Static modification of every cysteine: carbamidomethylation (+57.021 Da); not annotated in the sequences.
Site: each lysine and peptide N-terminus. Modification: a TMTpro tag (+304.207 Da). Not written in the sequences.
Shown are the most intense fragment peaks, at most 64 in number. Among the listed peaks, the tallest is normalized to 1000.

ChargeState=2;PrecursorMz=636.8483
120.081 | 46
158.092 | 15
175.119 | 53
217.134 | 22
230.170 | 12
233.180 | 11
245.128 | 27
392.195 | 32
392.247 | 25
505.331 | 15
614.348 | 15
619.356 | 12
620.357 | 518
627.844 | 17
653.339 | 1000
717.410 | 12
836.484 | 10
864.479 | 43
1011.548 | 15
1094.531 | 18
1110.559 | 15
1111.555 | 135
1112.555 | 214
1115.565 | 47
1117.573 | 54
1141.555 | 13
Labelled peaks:
  175.119 y1
  653.339 y5
  392.247 b1
  505.331 b2
  620.357 b3
  717.410 b4
  864.479 b5
  1011.548 b6
  158.092 y1-NH3
  392.195 y3-NH3
  836.484 a5
  627.844 p-H2O++
  217.134 int PF-CO
  245.128 int PF
  120.081 imm F
Suggested sequence: SLDPFFSR
Est. probability: 99%
Monoisotopic mass: 1271.6835 Da | Intensity explained: 77% | Bonds covered: 7 of 7 | Organism: Mus musculus | Observed mass: 1271.682 Da | Termini: one end was not made by the enzyme

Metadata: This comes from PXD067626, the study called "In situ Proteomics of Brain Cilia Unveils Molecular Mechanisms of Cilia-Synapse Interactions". Organism(s): Mus musculus. Sample details: extract: streptavidin-enriched biotinylated proteins; fraction: fraction 8. Proteins were proteolysed with trypsin. Which fragmentation method? HCD.